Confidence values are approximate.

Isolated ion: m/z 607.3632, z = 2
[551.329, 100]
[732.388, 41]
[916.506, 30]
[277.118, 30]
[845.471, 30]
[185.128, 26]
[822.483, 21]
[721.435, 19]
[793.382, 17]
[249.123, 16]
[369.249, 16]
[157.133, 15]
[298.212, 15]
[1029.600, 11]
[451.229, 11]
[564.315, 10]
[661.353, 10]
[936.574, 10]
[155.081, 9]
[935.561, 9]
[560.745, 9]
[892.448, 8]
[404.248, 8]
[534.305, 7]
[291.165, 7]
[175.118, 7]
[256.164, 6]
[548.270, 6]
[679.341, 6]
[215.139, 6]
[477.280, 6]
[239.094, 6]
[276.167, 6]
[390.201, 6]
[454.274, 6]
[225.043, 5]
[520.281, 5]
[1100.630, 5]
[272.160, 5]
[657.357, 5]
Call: LALAIAQELGSK
P(correct): 0.99
Mods: none; Chemical formula: C54H96N14O17; Calculated monoisotopic mass: 1212.7078 Da; Precursor mass error: +3.3 ppm; Matched intensity: 39%; Backbone bonds with an ion: 8 of 11; Source protein: RuvB-like 1 (RUVBL1, Q9Y265); Protein positions: 79-90; Precursor neutral mass: 1212.712 Da
Peaks accounted for:
291.165 y3
404.248 y4
661.353 y6
732.388 y7
845.471 y8
916.506 y9
1029.600 y10
1100.630 y11
185.128 b2
298.212 b3
369.249 b4
157.133 a2
256.164 int. ALA

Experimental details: Sample source (organism): Homo sapiens. Sample conditions: strain: NB4; material: cells; medium: RPMI-1640; method: label-free nanoLC-MS/MS, Q Exactive, Top10 HCD. Fragmentation by HCD.